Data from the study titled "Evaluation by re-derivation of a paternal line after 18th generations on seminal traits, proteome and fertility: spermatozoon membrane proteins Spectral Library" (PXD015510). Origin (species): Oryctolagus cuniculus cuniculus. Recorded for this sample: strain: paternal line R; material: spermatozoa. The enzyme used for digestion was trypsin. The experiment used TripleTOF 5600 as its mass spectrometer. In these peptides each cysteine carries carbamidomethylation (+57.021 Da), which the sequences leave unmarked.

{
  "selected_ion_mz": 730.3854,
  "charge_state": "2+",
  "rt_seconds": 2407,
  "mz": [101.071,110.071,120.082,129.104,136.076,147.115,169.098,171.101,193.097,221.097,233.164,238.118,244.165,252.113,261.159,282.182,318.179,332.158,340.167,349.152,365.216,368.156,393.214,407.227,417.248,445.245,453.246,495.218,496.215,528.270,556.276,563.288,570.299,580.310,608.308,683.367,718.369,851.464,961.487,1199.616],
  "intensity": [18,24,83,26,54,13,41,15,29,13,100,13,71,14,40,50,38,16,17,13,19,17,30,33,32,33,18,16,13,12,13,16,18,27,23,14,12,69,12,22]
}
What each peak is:
147.115 → y1 +K
244.165 → y2 +P
407.227 → y3 +Y
570.299 → y4 +Y
683.367 → y5 +I
851.464 → y7 +PA
1199.616 → y10 +GYQ
261.159 → b2 +LF
318.179 → b3 +G
563.288 → y9-NH3^2
233.164 → a2
169.098 → int PA
282.182 → int PAI
349.152 → int GYQ
445.245 → int PAIY
496.215 → int FGYQ
608.308 → int PAIYY
101.071 → immonium Q
120.082 → immonium F
136.076 → immonium Y
Matches:
* LFGYQPAIYYPK - 0.99
Elemental formula: C74H102N14O17
Precursor error: +1.0 ppm
Neutral mass: 1458.756 Da